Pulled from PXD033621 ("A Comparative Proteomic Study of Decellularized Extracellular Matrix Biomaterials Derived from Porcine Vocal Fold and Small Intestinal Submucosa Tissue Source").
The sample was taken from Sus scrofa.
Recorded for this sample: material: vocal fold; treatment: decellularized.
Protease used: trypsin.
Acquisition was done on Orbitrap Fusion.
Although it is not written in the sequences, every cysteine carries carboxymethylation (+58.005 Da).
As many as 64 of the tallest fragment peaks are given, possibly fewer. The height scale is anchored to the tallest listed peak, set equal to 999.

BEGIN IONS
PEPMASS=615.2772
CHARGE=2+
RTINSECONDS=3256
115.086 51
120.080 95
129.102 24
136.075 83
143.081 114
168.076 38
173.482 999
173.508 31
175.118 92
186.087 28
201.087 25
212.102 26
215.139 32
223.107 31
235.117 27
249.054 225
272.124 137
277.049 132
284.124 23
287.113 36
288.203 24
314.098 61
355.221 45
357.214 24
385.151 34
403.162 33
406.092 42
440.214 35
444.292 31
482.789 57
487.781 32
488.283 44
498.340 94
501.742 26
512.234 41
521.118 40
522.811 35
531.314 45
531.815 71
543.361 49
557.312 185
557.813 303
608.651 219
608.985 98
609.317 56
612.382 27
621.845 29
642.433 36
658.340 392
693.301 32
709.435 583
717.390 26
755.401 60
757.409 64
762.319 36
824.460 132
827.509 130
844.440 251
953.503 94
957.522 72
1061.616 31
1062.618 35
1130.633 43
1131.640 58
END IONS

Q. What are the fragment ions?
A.
- y6, 709.44
- a2, 249.05
- y7, 824.46
- b2, 277.05
- y4, 498.34
- y8, 953.50
- y1, 175.12
- y6^2+, 355.22
- b3, 406.09
- b4, 521.12
- y5, 612.38
- y2, 288.20

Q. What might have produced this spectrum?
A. DCEDPNPLIR (firm)